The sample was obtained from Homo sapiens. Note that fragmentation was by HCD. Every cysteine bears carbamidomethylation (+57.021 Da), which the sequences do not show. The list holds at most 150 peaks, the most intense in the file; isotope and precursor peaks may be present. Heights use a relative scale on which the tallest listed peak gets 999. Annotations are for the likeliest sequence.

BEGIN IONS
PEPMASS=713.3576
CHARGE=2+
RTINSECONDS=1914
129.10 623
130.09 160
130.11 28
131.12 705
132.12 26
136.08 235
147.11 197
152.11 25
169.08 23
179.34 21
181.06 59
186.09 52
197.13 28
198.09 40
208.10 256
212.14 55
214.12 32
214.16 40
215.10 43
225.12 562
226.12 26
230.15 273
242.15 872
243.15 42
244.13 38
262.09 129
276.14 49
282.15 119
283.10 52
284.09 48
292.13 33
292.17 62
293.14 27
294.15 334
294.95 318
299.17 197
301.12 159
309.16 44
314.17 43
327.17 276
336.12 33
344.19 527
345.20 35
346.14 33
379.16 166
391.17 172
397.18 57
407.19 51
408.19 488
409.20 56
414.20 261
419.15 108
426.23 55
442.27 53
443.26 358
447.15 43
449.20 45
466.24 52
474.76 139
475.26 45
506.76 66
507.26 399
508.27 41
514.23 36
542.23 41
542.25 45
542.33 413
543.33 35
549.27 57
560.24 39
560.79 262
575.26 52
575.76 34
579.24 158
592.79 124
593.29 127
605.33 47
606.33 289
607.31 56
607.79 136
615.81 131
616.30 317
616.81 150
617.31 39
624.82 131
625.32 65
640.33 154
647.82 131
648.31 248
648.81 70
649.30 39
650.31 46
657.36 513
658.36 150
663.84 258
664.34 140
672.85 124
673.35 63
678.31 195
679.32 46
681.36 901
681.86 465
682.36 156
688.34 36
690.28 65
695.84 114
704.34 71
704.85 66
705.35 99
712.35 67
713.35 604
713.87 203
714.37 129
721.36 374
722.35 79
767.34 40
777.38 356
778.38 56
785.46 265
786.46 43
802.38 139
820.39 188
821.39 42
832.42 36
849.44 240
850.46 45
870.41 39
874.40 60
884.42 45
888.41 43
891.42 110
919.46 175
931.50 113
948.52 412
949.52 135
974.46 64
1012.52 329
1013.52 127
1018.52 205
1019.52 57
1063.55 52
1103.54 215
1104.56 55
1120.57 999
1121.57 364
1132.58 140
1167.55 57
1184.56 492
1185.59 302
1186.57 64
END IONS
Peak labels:
y1	147.11
y2	294.15
y3	408.19
y4	507.26
y5	606.33
y6	721.36
y7	849.44
y8	1012.52
y8(2+)	506.76
y10	1184.56
y10(2+)	592.79
b2	242.15
b3	299.17
b4	414.20
b6	705.35
b7	820.39
b8	919.46
b9	1018.52
b10	1132.58
y1-H2O	129.10
y1-NH3	130.09
y2-CH4SO	230.15
y2-H2O	276.14
y3-CH4SO	344.19
y3-NH3	391.17
y4-CH4SO	443.26
y5-CH4SO	542.33
y6-CH4SO	657.36
y7-NH3	832.42
y8-CH4SO	948.52
y8-CH4SO(2+)	474.76
y9-CH4SO	1063.55
y10-CH4SO	1120.57
y10-NH3	1167.55
y10-CH4SO(2+)	560.79
y11-H2O(2+)	647.82
y11-NH3(2+)	648.31
b2-NH3	225.12
b3-NH3	282.15
b4-NH3	397.18
b5-NH3	560.24
b6-NH3	688.34
b7-H2O	802.38
a2	214.16
precursor-CH4SO(2+)	681.36
precursor-H2O(2+)	704.34
int. QGD	301.12
int. DVV	314.17
int. GDY	336.12
int. DYK	407.19
int. KDVV	442.27
immonium Y	136.08
y1-H2O M+1	130.11
b2 M+1	243.15
y3-CH4SO M+1	345.20
y3 M+1	409.20
y8-CH4SO(2+) M+1	475.26
y4 M+1	508.27
y5-CH4SO M+1	543.33
y10(2+) M+1	593.29
y11-NH3(2+) M+1	648.81
y6-CH4SO M+1	658.36
precursor-CH4SO(2+) M+1	681.86
precursor-CH4SO(2+) M+2	682.36
precursor-H2O(2+) M+1	704.85
b7 M+1	821.39
y8-CH4SO M+1	949.52
y8 M+1	1013.52
b9 M+1	1019.52
y10-CH4SO M+1	1121.57
Top candidate: LQGDYKDVVNM[Oxidation]K (confidence 0.99)
PTMs: oxidation on M11
Formula: C61H100N16O21S
Calculated monoisotopic mass: 1424.6970 Da
Explained intensity: 64%
From protein: Transmembrane and coiled-coil domain-containing protein 3 (TMCO3, Q6UWJ1)
Protein's organism: Homo sapiens
Observed mass: 1424.701 Da